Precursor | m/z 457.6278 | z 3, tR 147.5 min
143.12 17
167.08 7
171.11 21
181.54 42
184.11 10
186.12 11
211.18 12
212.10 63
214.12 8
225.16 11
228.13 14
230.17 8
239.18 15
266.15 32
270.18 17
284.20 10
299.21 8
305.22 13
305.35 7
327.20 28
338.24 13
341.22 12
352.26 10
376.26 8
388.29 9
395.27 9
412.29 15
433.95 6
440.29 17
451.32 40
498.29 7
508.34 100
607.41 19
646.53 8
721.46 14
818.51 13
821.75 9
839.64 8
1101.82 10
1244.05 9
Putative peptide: IGIVGLPNVGK[TMTpro], 0.99
Modified residues: a TMTpro tag on K11
Theoretical neutral mass: 1369.8618 Da
Matched intensity: 47%
Cleavages seen: 8 of 10
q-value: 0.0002
Neutral mass: 1369.862 Da
Stretches of unproven order: I1-G2, V4-G5
Marked peaks: y2 (508.34), y1 (451.32), int GIVG (327.20), b2 (171.11), y3 (607.41), int GIV (270.18), b5 (440.29), a2 (143.12), a5 (412.29), y4 (721.46), y5 (818.51), whole tag (305.22), b3 (284.20)

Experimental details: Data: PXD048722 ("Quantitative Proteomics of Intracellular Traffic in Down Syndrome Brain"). This one is from Mus musculus. Sample conditions: strain: Ts65Dn x B6C3F1 offspring; material: cerebral cortex synaptic fraction; extract: Triton-insoluble synaptic fraction. The protease here was trypsin. Data acquired on Orbitrap Fusion.